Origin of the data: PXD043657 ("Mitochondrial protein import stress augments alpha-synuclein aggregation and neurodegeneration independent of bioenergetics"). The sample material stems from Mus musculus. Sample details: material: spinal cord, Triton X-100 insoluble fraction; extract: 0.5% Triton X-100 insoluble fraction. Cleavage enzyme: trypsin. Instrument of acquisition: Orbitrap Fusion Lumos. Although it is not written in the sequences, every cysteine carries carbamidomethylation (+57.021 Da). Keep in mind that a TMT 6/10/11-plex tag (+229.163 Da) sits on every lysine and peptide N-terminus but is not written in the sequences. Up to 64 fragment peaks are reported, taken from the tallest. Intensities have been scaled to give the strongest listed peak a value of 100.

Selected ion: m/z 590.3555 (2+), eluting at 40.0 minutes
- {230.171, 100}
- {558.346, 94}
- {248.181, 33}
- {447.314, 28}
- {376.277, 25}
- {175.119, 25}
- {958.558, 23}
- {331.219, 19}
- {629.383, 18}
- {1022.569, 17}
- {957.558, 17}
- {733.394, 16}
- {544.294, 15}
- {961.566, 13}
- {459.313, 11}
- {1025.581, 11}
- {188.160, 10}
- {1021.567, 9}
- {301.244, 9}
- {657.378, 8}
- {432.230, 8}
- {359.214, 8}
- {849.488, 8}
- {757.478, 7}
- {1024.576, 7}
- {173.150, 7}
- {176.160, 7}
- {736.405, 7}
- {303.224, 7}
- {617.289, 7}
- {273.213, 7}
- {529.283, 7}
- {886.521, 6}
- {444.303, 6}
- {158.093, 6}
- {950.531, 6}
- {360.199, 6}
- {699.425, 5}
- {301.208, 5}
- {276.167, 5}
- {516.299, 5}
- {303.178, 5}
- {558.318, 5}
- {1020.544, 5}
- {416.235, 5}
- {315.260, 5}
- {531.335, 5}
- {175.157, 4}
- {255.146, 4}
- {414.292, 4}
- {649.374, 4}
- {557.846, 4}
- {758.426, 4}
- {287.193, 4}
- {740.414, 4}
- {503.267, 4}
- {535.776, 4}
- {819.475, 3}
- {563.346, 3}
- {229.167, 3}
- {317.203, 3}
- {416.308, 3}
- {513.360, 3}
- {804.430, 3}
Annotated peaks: 230.171: tag ion | 303.224: a(1) | 331.219: b(1) | 376.277: y(1) | 416.308: a(2) | 444.303: b(2) | 447.314: y(2) | 531.335: b(3) | 649.374: y(4) | 733.394: b(5) | 736.405: y(5) | 804.430: b(6) | 849.488: y(6)
Peptide call: TLSSDAK, probability 98%
Molecular formula: C45[13C]8H92N10[15N]2O17
Theoretical neutral mass: 1178.6912 Da
Explained intensity: 32%
Bond coverage: 5 of 6
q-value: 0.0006
From protein: RAC-gamma serine/threonine-protein kinase (Akt3, Q9WUA6)
Position in protein: 368-374
Observed mass: 1178.696 Da